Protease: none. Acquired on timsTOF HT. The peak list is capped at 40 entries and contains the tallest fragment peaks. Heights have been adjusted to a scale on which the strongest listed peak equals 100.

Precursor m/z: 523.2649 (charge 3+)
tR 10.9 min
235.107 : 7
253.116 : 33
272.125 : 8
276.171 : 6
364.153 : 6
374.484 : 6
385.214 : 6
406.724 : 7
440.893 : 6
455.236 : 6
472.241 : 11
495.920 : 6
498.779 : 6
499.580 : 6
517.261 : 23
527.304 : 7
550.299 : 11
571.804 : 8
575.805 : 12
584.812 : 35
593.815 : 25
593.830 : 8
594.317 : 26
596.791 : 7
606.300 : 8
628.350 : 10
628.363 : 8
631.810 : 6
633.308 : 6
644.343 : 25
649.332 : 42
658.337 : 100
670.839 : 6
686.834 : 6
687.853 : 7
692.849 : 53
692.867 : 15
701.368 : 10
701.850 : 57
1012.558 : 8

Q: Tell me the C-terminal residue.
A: Phenylalanine (F)

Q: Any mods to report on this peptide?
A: No, nothing to report.

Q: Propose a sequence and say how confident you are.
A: FKSKHPSSISSESF
Probability correct: 99%
Alternative assignments: none close

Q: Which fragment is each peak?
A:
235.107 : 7 y2-H2O
253.116 : 33 y2
272.125 : 8 int. PSS
276.171 : 6 b2
364.153 : 6 y3-H2O
374.484 : 6 unassigned
385.214 : 6 unassigned
406.724 : 7 b7++
440.893 : 6 unassigned
455.236 : 6 unassigned
472.241 : 11 int. PSSIS
495.920 : 6 unassigned
498.779 : 6 unassigned
499.580 : 6 unassigned
517.261 : 23 precursor-H2O+++
527.304 : 7 unassigned
550.299 : 11 b10++
571.804 : 8 unassigned
575.805 : 12 unassigned
584.812 : 35 b11-H2O++
593.815 : 25 b11++
593.830 : 8 unassigned
594.317 : 26 b11++ M+1
596.791 : 7 unassigned
606.300 : 8 unassigned
628.350 : 10 unassigned
628.363 : 8 b5
631.810 : 6 unassigned
633.308 : 6 unassigned
644.343 : 25 unassigned
649.332 : 42 b12-H2O++
658.337 : 100 b12++
670.839 : 6 unassigned
686.834 : 6 unassigned
687.853 : 7 unassigned
692.849 : 53 b13-H2O++
692.867 : 15 unassigned
701.368 : 10 unassigned
701.850 : 57 b13++
1012.558 : 8 b9

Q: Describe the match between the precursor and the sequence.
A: The error is +3.2 ppm relative to the theoretical m/z of 523.2632.

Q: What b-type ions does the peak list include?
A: b2, b5, b7, b9, b10, b11, b12 and b13.